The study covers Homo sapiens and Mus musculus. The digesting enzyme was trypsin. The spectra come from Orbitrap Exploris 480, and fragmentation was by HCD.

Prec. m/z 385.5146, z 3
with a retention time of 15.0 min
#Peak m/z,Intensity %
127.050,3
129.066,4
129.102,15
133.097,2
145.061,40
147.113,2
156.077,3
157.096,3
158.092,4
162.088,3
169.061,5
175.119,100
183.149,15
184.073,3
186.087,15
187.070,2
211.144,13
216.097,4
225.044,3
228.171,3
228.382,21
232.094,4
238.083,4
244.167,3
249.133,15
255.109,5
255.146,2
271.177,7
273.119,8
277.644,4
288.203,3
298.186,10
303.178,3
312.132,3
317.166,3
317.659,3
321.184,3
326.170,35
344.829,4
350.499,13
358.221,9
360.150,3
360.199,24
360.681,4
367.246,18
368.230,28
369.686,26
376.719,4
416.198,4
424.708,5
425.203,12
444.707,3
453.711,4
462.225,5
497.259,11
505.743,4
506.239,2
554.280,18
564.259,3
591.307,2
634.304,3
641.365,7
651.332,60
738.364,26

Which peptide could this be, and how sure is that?
SGSGQSPGHGQR
Match probability: 99%

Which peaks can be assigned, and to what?
b2-18 127.050 | b2 145.061 | y1-17 158.092 | y1 175.119 | internal GQ 186.087 | internal QS 216.097 | b3 232.094 | y4^2 249.133 | internal SGQ-18 255.109 | internal SGQ 273.119 | y5^2 277.644 | y2 303.178 | y6-17^2 317.659 | y6^2 326.170 | internal SGQS 360.150 | y3 360.199 | y7-18^2 360.681 | y7^2 369.686 | y8-18^2 424.708 | y8-17^2 425.203 | y9-17^2 453.711 | y9^2 462.225 | y4 497.259 | y10^2 505.743 | y5 554.280 | y6-17 634.304 | y6 651.332 | y7 738.364